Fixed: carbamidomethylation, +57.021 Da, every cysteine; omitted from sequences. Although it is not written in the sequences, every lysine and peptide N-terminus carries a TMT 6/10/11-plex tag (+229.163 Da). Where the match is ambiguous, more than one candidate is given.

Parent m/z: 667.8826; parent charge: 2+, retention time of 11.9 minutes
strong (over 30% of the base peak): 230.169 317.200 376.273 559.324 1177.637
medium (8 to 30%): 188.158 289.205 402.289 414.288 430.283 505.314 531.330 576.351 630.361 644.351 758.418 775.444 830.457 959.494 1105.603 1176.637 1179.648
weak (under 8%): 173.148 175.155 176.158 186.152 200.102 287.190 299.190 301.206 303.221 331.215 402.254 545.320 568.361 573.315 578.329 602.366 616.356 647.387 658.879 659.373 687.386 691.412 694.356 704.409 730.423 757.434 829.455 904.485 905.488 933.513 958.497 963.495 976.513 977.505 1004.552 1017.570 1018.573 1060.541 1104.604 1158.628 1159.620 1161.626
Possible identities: {"SLEAQAEK at M+1": "90%"}
Mods: only the fixed ones
Molecular formula: C52[13C]8H102N12[15N]2O19
Theoretical neutral mass: 1332.7655 Da
Measured neutral mass: 1333.751 Da (M+1 peak)
Residues whose order the peaks leave open: none
Matched peaks: 230.169 (whole tag); 289.205 (a1); 317.200 (b1); 376.273 (y1); 402.289 (a2); 430.283 (b2); 505.314 (y2); 531.330 (a3); 559.324 (b3); 576.351 (y3); 602.366 (a4); 630.361 (b4); 687.386 (y4-NH3); 704.409 (y4); 730.423 (a5); 757.434 (y5-H2O); 758.418 (b5); 775.444 (y5); 829.455 (b6); 830.457 (b6 iso1); 904.485 (y6); 905.488 (y6 iso1); 958.497 (b7); 1017.570 (y7); 1018.573 (y7 iso1)
Likely co-fragmented peptide: TAGNALSDK (2+), giving 402.254 (b2); 573.315 (b4); 578.329 (y3); 644.351 (b5); 691.412 (y4); 933.513 (y7); 959.494 (b8); 1004.552 (y8)

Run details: The protease used was trypsin. MS2 fragmentation method: HCD.